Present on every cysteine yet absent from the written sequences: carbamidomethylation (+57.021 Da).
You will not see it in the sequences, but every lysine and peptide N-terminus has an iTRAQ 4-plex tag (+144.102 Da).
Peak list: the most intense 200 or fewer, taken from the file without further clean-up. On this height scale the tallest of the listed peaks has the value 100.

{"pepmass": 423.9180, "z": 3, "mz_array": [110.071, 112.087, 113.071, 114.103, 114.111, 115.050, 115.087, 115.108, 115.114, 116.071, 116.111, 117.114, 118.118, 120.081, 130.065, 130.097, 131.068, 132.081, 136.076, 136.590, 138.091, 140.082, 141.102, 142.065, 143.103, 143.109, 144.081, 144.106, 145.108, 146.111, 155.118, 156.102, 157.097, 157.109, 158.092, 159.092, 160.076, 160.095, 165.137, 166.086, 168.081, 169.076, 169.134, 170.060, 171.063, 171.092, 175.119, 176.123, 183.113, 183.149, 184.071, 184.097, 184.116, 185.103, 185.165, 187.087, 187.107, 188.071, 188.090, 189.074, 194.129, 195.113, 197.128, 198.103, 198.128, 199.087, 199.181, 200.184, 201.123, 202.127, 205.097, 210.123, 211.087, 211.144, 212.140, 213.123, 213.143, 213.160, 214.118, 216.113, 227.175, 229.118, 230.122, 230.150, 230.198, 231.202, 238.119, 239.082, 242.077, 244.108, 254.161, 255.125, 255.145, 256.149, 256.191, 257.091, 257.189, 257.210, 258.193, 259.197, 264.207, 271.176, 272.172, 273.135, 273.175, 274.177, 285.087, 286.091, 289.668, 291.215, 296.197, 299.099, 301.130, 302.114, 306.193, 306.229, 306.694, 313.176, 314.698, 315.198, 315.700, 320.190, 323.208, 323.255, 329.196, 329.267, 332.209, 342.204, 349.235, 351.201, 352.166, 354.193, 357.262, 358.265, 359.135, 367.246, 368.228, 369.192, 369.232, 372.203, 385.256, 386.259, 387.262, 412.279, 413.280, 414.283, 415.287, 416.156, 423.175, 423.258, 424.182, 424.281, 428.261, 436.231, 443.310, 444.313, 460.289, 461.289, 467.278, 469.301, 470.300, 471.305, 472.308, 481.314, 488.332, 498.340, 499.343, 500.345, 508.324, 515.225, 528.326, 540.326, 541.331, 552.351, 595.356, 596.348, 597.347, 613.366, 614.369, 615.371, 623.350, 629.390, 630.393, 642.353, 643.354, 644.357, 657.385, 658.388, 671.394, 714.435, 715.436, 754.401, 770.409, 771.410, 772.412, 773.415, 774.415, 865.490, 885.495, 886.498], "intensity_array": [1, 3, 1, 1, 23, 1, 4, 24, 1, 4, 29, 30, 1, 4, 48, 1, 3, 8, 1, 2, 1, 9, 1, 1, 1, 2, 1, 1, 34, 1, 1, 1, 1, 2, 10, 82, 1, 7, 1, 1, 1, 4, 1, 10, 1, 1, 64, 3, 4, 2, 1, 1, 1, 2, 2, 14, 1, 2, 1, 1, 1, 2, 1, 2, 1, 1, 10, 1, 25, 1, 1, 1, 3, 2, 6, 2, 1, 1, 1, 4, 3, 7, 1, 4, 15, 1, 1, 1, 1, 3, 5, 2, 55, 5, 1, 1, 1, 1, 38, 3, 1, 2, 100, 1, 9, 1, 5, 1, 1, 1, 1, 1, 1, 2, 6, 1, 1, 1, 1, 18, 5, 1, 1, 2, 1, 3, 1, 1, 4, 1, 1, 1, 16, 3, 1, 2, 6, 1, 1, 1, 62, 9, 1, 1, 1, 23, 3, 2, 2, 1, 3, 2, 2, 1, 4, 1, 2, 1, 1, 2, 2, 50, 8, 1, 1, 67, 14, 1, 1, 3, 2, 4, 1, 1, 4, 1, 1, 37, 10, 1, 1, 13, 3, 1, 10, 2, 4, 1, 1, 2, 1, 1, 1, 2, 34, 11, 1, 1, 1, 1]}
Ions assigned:
175.119	y1
272.172	y2
136.590	y2(2+)
385.256	y3
498.340	y4
613.366	y5
258.193	b1
357.262	b2
414.283	b3
471.305	b4
657.385	b5
772.412	b6
885.495	b7
157.109	y1-18
158.092	y1-17
254.161	y2-18
255.145	y2-17
367.246	y3-18
368.228	y3-17
481.314	y4-17
595.356	y5-18
754.401	b6-18
230.198	a1
329.267	a2
443.310	a4
629.390	a5
115.050	GG internal
157.097	VG internal
183.149	LP-28 internal
199.181	LL-28 internal
201.123	DL-28 internal
211.144	LP internal
214.118	VGG internal
216.113	GW-28 internal
227.175	LL internal
229.118	DL internal
244.108	GW internal
301.130	GGW internal
302.114	WD internal
342.204	DLL internal
359.135	GWD internal
416.156	GGWD internal
112.087	R-17 immonium
159.092	W immonium
145.108	intact tag
114.103	tag reporter
114.111	tag reporter
115.108	tag reporter
115.114	tag reporter
116.111	tag reporter
117.114	tag reporter
118.118	tag reporter+i
146.111	intact tag+i
160.095	W immonium+i
176.123	y1+i
200.184	LL-28 internal+i
202.127	DL-28 internal+i
230.122	DL internal+i
231.202	a1+i
256.149	y2-17+i
259.197	b1+i
273.175	y2+i
274.177	y2+2i
358.265	b2+i
369.232	y3-17+i
386.259	y3+i
387.262	y3+2i
415.287	b3+i
444.313	a4+i
472.308	b4+i
499.343	y4+i
500.345	y4+2i
614.369	y5+i
615.371	y5+2i
630.393	a5+i
658.388	b5+i
773.415	b6+i
774.415	b6+2i
886.498	b7+i
Matches:
* IVGGWDLLPR: 0.99
Mods: only the fixed ones
Precursor mass error: -3.2 ppm
Explained intensity: 78%
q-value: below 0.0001
Order taken from the database: none

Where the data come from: Sampled organism(s): Mus musculus. Recorded for this sample: material: sperm; itraq mix: Cmtm4 knockout and wild type. Proteolysis was carried out with trypsin. Acquisition was done on Q Exactive.